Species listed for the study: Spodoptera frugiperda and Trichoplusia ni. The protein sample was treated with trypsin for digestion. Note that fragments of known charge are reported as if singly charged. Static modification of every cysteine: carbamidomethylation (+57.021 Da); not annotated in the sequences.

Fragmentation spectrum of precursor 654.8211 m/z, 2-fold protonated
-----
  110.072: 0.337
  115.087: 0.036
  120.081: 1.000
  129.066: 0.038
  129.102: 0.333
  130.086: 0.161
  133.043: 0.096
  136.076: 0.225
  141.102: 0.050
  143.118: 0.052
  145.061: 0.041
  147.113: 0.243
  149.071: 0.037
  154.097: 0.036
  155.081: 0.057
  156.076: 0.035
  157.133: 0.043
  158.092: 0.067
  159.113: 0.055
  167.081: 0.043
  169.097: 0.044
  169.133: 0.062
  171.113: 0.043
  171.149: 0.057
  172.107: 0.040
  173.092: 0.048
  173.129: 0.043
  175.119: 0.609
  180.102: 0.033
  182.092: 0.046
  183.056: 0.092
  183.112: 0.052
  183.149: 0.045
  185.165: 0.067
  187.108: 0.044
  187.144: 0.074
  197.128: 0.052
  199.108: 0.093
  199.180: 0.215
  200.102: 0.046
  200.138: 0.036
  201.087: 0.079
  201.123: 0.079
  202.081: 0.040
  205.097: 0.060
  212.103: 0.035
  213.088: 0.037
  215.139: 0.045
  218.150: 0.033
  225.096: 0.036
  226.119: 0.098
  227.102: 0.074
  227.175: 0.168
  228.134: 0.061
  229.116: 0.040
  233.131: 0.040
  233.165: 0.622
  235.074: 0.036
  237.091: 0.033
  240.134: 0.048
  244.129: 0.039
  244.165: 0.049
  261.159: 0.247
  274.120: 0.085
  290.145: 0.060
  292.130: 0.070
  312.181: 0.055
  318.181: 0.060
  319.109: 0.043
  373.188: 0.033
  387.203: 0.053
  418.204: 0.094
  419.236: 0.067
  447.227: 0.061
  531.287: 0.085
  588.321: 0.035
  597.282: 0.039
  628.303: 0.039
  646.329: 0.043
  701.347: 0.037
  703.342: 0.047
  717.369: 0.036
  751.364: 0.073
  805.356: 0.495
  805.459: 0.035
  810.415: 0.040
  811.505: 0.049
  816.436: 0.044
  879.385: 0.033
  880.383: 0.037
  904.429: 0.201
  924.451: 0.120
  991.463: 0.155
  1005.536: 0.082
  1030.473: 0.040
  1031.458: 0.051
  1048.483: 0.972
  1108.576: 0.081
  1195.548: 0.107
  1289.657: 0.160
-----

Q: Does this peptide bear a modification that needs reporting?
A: Nope.

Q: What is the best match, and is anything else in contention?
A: LFGSVCNLQDR
Estimated confidence: 0.99

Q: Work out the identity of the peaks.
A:
| m/z | ion |
|---|---|
| 120.081 | imm(F) |
| 133.043 | imm(C(cam)) |
| 145.061 | int. GS |
| 158.092 | y1-NH3+ |
| 159.113 | int. SV-CO |
| 169.097 | int. SV-H2O |
| 175.119 | y1+ |
| 187.108 | int. SV |
| 200.138 | int. NL-CO |
| 205.097 | int. FG |
| 226.119 | int. GSV-H2O |
| 228.134 | int. NL |
| 233.165 | a2+ |
| 244.129 | int. GSV |
| 261.159 | b2+ |
| 274.120 | int. FGS-H2O |
| 290.145 | y2+ |
| 292.130 | int. FGS |
| 318.181 | b3+ |
| 387.203 | b4-H2O+ |
| 418.204 | y3+ |
| 531.287 | y4+ |
| 628.303 | y5-NH3+ |
| 805.356 | y6+ |
| 904.429 | y7+ |
| 991.463 | y8+ |
| 1030.473 | y9-H2O+ |
| 1031.458 | y9-NH3+ |
| 1048.483 | y9+ |
| 1195.548 | y10+ |

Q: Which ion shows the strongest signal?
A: m/z 120.081 is labelled imm(F), which refers to the immonium ion of phenylalanine.